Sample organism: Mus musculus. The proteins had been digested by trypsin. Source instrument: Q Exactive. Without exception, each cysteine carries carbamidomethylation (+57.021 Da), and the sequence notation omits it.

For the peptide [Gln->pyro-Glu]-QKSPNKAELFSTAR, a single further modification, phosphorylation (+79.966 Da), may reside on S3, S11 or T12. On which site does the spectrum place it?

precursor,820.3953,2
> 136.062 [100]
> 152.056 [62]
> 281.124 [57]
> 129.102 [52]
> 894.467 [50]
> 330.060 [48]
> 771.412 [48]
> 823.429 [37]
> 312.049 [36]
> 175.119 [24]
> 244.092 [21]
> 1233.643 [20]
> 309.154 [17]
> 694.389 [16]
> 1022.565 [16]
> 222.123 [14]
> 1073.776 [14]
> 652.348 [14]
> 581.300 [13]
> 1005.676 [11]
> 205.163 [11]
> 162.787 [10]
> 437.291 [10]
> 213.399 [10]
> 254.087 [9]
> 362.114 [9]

The site that agrees with y7 at 823.429, y8 at 894.467 and y11 at 1233.643 is S3 and not S11. Take y7 at 823.429, y8 at 894.467 and y11 at 1233.643: this evidence fits S3 and not T12. The modification lies on S3, hence [Gln->pyro-Glu]-QKS[Phospho]PNKAELFSTAR.

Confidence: 99%
Peak identities: 175.119 = y1; 222.123 = b2-H2O; 309.154 = b3-H3PO4; 581.300 = y5; 694.389 = y6; 771.412 = prec-H3PO4++; 823.429 = y7; 894.467 = y8; 1022.565 = y9; 1233.643 = y11